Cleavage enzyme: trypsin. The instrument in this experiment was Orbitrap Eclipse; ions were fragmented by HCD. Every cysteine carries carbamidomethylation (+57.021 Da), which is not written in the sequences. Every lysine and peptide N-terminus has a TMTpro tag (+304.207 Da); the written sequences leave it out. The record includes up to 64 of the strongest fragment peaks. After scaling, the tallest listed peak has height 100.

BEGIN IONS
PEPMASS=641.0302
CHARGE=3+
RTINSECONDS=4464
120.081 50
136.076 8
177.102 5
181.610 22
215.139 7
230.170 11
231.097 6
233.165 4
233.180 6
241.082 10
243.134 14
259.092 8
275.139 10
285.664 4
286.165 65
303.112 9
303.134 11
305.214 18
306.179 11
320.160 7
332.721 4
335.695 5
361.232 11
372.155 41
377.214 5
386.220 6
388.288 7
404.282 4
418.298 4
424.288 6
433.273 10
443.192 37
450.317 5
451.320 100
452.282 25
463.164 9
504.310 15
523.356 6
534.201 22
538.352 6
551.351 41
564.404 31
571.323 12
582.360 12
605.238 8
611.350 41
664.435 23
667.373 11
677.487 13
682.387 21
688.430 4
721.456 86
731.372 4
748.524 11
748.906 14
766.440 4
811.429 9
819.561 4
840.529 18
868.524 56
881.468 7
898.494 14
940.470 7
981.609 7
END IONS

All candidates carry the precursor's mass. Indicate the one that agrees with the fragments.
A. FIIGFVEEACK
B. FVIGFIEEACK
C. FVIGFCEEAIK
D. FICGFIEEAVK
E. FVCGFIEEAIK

Which one? B, FVIGFIEEACK.

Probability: 99%
Peak identities:
m/z 120.081: imm(F)
m/z 215.139: internal IE-CO
m/z 231.097: internal EE-CO
m/z 241.082: internal EE-H2O
m/z 243.134: internal IE
m/z 259.092: internal EE
m/z 305.214: cleaved tag
m/z 306.179: y2 2+
m/z 424.288: a1
m/z 451.320: y1
m/z 452.282: b1
m/z 523.356: a2
m/z 551.351: b2
m/z 611.350: y2
m/z 664.435: b3
m/z 682.387: y3
m/z 721.456: b4
m/z 811.429: y4
m/z 840.529: a5
m/z 868.524: b5
m/z 940.470: y5
m/z 981.609: b6